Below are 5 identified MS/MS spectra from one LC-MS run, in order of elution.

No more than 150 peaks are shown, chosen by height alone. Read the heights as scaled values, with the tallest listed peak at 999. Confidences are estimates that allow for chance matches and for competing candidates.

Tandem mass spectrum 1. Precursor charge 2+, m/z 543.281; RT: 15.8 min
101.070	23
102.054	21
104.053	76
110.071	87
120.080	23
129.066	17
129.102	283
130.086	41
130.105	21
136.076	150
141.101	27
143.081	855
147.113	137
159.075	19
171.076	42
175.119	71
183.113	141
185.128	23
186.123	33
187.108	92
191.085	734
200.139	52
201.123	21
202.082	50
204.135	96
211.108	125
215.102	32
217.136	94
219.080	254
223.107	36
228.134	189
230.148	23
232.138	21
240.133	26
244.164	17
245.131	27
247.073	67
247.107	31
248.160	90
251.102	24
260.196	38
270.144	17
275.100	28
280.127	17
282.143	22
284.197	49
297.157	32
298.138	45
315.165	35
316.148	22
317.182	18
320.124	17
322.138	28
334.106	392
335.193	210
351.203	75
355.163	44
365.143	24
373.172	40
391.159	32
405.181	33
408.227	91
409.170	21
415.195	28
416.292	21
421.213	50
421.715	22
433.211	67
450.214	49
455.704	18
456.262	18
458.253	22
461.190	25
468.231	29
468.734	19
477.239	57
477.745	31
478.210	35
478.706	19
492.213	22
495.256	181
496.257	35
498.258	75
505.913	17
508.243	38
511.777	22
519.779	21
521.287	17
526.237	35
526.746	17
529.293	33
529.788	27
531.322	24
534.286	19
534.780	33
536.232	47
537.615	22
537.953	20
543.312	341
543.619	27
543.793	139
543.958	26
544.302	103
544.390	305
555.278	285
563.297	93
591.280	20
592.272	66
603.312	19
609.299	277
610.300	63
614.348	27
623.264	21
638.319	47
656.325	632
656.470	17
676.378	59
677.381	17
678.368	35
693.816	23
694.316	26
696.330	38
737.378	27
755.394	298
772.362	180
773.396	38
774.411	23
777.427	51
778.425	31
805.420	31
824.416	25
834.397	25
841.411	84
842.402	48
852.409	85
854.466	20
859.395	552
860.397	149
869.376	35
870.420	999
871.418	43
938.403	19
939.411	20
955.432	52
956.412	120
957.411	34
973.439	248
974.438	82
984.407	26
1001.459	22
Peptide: MLYM(+15.99)DKIR (85%)
Ions assigned: y(1) (175.119), y(3) (416.292), y(4) (531.322), y(5) (678.368), y(6) (841.411), y(6)²⁺ (421.213), b(2) (245.131), y(6)-CH4SO (777.427), b(6)-NH3²⁺ (391.159), a(2) (217.136), M immonium (104.053), Y immonium (136.076), y(6)²⁺ 13C (421.715), y(6)-CH4SO 13C (778.425)

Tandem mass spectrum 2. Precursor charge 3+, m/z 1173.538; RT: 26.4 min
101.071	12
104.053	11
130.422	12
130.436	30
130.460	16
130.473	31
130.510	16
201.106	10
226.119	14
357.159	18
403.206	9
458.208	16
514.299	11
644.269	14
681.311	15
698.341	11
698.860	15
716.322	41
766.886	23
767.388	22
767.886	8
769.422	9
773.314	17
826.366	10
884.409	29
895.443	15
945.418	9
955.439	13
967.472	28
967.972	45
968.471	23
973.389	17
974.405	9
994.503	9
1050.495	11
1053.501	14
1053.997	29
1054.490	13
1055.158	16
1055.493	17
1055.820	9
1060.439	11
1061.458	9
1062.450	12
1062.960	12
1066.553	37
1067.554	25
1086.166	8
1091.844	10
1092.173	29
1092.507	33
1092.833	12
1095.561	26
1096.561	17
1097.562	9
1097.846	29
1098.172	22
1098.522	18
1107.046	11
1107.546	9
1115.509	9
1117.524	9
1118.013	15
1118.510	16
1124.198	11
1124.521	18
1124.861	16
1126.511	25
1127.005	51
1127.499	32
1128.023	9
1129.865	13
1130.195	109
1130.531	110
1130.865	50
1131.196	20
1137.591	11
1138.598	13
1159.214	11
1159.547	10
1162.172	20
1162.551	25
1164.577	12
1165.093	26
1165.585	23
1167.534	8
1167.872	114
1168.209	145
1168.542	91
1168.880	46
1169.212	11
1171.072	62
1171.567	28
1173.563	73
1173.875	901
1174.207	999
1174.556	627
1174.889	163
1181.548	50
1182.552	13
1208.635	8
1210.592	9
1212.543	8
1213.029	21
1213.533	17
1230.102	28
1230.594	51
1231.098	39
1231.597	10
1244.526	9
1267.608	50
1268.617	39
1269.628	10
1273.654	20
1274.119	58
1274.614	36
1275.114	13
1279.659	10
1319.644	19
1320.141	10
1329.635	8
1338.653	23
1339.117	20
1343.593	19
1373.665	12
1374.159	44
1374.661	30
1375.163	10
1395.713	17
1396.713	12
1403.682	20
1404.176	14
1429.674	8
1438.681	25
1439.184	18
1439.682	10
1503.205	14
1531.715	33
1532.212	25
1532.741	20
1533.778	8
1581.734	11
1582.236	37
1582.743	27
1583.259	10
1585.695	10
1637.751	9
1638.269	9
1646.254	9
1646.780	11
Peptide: MPQTGEEAESPQKGDSWQHKGDTVTLFMNGGR (99%)
Ions assigned: y(4) (403.206), y(6) (681.311), y(8) (895.443), y(9) (994.503), y(10) (1095.561), y(11) (1210.592), y(12) (1267.608), y(13) (1395.713), y(14) (1532.741), y(14)²⁺ (766.886), y(17)²⁺ (967.472), y(19)²⁺ (1053.501), y(20)²⁺ (1117.524), y(22)²⁺ (1230.102), y(25)²⁺ (1373.665), y(29)²⁺ (1581.734), y(31)³⁺ (1129.865), b(3) (357.159), b(4) (458.208), b(6) (644.269), b(7) (773.314), b(9) (973.389), b(10) (1060.439), b(15) (1585.695), b(19)²⁺ (1062.450), b(20)²⁺ (1126.511), b(22)²⁺ (1212.543), y(24)-NH3²⁺ (1329.635), y(26)-NH3²⁺ (1429.674), b(20)-NH3²⁺ (1118.013), a(2) (201.106), prec-H2O³⁺ (1167.534), prec-NH3³⁺ (1167.872), Q immonium (101.071), M immonium (104.053), y(14)²⁺ 13C (767.388), y(14)²⁺ 13C2 (767.886), y(17)²⁺ 13C (967.972), y(17)²⁺ 13C2 (968.471), y(19)²⁺ 13C (1053.997), y(19)²⁺ 13C2 (1054.490), b(19)²⁺ 13C (1062.960), y(10) 13C (1096.561), y(10) 13C2 (1097.562), b(20)-NH3²⁺ 13C (1118.510), b(20)²⁺ 13C (1127.005), b(20)²⁺ 13C2 (1127.499), prec-NH3³⁺ 13C (1168.209), prec-NH3³⁺ 13C2 (1168.542), prec-NH3³⁺ 13C3 (1168.880), y(22)²⁺ 13C (1230.594), y(22)²⁺ 13C2 (1231.098), y(22)²⁺ 13C3 (1231.597), y(12) 13C (1268.617), y(12) 13C2 (1269.628), y(13) 13C (1396.713), y(29)²⁺ 13C (1582.236), y(29)²⁺ 13C2 (1582.743)

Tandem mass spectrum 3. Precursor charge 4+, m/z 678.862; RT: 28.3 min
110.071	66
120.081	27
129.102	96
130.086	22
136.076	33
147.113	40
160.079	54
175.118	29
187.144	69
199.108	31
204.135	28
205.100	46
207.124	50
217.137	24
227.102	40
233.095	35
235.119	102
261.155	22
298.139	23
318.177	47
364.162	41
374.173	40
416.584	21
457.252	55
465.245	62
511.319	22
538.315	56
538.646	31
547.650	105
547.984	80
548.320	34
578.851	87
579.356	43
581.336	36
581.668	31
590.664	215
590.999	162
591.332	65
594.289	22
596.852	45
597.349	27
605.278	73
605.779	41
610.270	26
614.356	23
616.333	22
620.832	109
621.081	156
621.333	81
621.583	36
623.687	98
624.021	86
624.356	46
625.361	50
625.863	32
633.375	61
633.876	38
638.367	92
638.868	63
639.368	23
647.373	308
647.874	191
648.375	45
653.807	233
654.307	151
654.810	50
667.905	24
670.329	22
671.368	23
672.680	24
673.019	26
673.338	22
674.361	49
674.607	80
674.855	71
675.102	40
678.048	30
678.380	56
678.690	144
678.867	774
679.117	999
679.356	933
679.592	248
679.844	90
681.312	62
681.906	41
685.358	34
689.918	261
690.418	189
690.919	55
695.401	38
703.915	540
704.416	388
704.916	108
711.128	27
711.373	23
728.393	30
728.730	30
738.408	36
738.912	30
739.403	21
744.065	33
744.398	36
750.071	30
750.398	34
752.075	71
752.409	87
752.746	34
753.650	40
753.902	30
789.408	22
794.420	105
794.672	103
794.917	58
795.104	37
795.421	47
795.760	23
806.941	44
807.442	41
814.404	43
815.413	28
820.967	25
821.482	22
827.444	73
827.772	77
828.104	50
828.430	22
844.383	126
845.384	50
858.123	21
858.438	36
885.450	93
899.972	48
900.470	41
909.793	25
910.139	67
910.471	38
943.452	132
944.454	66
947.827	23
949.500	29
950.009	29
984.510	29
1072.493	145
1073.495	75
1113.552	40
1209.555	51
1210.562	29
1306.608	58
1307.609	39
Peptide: RQLRPVSIANGTIPHEVYSEFGGGK (99%)
Ions assigned: y(1) (147.113), y(2) (204.135), y(3) (261.155), y(4) (318.177), y(5) (465.245), y(6) (594.289), y(8) (844.383), y(9) (943.452), y(10) (1072.493), y(11) (1209.555), y(11)²⁺ (605.278), y(12) (1306.608), y(12)²⁺ (653.807), b(9)²⁺ (511.319), b(11)²⁺ (596.852), b(12)²⁺ (647.373), b(13)²⁺ (703.915), b(15)²⁺ (820.967), b(15)³⁺ (547.650), b(16)³⁺ (590.664), b(17)³⁺ (623.687), b(20)³⁺ (750.071), y(1)-H2O (129.102), y(1)-NH3 (130.086), b(12)-H2O²⁺ (638.367), b(13)-NH3²⁺ (695.401), prec-H2O⁴⁺ (674.361), prec-NH3⁴⁺ (674.607), PH-CO internal (207.124), PH internal (235.119), PHE internal (364.162), H immonium (110.071), F immonium (120.081), Y immonium (136.076), b(15)³⁺ 13C (547.984), b(15)³⁺ 13C2 (548.320), b(16)³⁺ 13C (590.999), b(16)³⁺ 13C2 (591.332), b(11)²⁺ 13C (597.349), y(11)²⁺ 13C (605.779), b(17)³⁺ 13C (624.021), b(17)³⁺ 13C2 (624.356), b(12)-H2O²⁺ 13C (638.868), b(12)-H2O²⁺ 13C2 (639.368), b(12)²⁺ 13C (647.874), b(12)²⁺ 13C2 (648.375), y(12)²⁺ 13C (654.307), y(12)²⁺ 13C2 (654.810), prec-NH3⁴⁺ 13C (674.855), prec-NH3⁴⁺ 13C2 (675.102), b(13)²⁺ 13C (704.416), b(13)²⁺ 13C2 (704.916), y(8) 13C (845.384), y(9) 13C (944.454), y(10) 13C (1073.495), y(11) 13C (1210.562), y(12) 13C (1307.609)

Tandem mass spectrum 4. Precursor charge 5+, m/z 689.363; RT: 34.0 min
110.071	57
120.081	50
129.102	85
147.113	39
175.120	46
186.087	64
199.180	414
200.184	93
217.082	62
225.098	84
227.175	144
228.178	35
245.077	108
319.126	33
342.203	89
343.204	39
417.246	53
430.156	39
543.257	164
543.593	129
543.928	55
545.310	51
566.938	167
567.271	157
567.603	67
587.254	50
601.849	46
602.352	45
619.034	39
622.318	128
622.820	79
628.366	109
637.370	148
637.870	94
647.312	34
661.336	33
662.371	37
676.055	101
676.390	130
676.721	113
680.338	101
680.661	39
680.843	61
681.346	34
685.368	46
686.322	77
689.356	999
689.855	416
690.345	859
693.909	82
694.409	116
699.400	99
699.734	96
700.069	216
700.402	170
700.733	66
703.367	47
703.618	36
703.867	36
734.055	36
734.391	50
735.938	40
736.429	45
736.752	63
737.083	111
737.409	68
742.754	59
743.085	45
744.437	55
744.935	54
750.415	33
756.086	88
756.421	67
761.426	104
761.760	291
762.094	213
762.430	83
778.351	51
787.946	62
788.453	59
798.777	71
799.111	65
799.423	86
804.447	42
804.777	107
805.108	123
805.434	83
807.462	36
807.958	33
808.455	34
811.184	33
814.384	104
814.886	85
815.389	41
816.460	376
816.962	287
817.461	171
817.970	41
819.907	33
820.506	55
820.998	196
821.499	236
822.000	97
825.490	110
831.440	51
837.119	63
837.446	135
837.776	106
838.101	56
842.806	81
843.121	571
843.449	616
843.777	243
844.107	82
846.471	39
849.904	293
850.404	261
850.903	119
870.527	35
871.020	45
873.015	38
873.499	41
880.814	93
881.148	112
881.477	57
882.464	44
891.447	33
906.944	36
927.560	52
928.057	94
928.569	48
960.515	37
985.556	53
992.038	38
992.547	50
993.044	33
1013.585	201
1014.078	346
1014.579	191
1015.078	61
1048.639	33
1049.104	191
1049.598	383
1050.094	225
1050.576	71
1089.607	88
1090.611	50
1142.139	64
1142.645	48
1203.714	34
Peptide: SHGSFAVIAHVHPDGDAIGSTLALGEALKQMGKK (90%)
Ions assigned: y(1) (147.113), y(10) (1089.607), y(10)²⁺ (545.310), y(11)²⁺ (601.849), y(12)²⁺ (637.370), y(13)²⁺ (693.909), y(14)²⁺ (744.437), y(15)²⁺ (787.946), y(16)²⁺ (816.460), y(22)³⁺ (734.055), b(2) (225.098), b(6) (587.254), b(7) (686.322), b(12)²⁺ (622.318), b(16)²⁺ (814.384), b(16)³⁺ (543.257), b(17)²⁺ (849.904), b(17)³⁺ (566.938), y(1)-H2O (129.102), y(12)-H2O²⁺ (628.366), y(16)-H2O²⁺ (807.462), H immonium (110.071), F immonium (120.081), b(16)³⁺ 13C (543.593), b(16)³⁺ 13C2 (543.928), b(17)³⁺ 13C (567.271), b(17)³⁺ 13C2 (567.603), y(11)²⁺ 13C (602.352), b(12)²⁺ 13C (622.820), y(12)²⁺ 13C (637.870), y(13)²⁺ 13C (694.409), y(22)³⁺ 13C (734.391), y(14)²⁺ 13C (744.935), y(15)²⁺ 13C (788.453), y(16)-H2O²⁺ 13C (807.958), y(16)-H2O²⁺ 13C2 (808.455), b(16)²⁺ 13C (814.886), b(16)²⁺ 13C2 (815.389), y(16)²⁺ 13C (816.962), y(16)²⁺ 13C2 (817.461), y(16)²⁺ 13C3 (817.970), b(17)²⁺ 13C (850.404), b(17)²⁺ 13C2 (850.903), y(10) 13C (1090.611)
Likely co-fragmented peptide: KPMLLLEPGENFAPVEGVK [z=3] - y(7) (699.400), b(7) (825.490), y(8) (846.471), y(9) (960.515)

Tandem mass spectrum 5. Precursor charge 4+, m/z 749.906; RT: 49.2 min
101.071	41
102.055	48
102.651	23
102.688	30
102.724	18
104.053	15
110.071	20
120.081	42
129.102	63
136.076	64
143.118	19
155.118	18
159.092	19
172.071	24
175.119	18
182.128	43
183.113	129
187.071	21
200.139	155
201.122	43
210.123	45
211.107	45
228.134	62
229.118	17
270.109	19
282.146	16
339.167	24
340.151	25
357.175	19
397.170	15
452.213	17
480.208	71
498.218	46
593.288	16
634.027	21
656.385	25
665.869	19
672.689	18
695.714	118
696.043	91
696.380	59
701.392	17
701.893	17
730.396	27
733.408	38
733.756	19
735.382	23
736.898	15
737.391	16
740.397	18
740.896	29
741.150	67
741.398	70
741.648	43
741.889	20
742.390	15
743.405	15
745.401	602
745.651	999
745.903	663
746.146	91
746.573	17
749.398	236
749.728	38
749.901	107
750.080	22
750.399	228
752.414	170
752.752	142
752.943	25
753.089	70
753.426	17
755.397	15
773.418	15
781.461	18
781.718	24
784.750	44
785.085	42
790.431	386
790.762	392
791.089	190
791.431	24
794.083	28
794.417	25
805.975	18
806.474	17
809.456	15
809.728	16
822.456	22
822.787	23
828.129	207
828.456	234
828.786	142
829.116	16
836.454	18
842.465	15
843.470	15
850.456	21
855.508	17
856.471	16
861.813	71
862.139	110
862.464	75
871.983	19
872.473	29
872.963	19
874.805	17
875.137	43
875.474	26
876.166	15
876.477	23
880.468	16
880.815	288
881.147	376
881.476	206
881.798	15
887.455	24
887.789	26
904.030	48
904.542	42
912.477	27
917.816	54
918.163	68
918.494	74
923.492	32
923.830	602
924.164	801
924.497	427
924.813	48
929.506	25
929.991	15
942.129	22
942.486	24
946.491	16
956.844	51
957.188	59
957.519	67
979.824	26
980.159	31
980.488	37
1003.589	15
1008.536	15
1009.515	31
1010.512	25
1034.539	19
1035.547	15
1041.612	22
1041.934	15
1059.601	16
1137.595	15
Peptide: QVEGTINGIGERAGNVALEEVIMALRTR (99%)
Ions assigned: y(1) (175.119), y(11)²⁺ (665.869), y(12)²⁺ (701.392), y(15)²⁺ (836.454), y(16)²⁺ (871.983), y(19)³⁺ (695.714), y(20)³⁺ (733.408), y(21)³⁺ (752.414), y(22)³⁺ (790.431), y(23)³⁺ (828.129), y(24)³⁺ (861.813), y(25)³⁺ (880.815), y(26)³⁺ (923.830), y(27)³⁺ (956.844), b(2) (228.134), b(3) (357.175), b(9) (912.477), y(6)-NH3 (730.396), y(19)-NH3²⁺ (1034.539), b(2)-H2O (210.123), b(2)-NH3 (211.107), b(3)-H2O (339.167), b(3)-NH3 (340.151), b(4)-NH3 (397.170), b(5)-NH3 (498.218), b(19)-NH3²⁺ (946.491), a(1) (101.071), a(2) (200.139), prec-H2O⁴⁺ (745.401), prec-NH3⁴⁺ (745.651), prec⁴⁺ (749.901), NG internal (172.071), EG internal (187.071), VE-CO internal (201.122), VE internal (229.118), E immonium (102.055), M immonium (104.053), y(19)³⁺ 13C (696.043), y(19)³⁺ 13C2 (696.380), y(12)²⁺ 13C (701.893), prec-NH3⁴⁺ 13C (745.903), y(21)³⁺ 13C (752.752), y(21)³⁺ 13C2 (753.089), y(21)³⁺ 13C3 (753.426), y(22)³⁺ 13C (790.762), y(22)³⁺ 13C2 (791.089), y(23)³⁺ 13C (828.456), y(23)³⁺ 13C2 (828.786), y(23)³⁺ 13C3 (829.116), y(25)³⁺ 13C (881.147), y(25)³⁺ 13C2 (881.476), y(26)³⁺ 13C (924.164), y(26)³⁺ 13C2 (924.497)

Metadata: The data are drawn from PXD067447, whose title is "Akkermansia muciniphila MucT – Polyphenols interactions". Species: Akkermansia muciniphila ATCC BAA-835. Sample details: strain: MucT (ATCC BAA-835); material: cells; medium: basal medium; treatment: vehicle control; time: 12 h. Enzymatic digestion was performed using trypsin. Fragmentation: HCD; instrument: Orbitrap Exploris 480.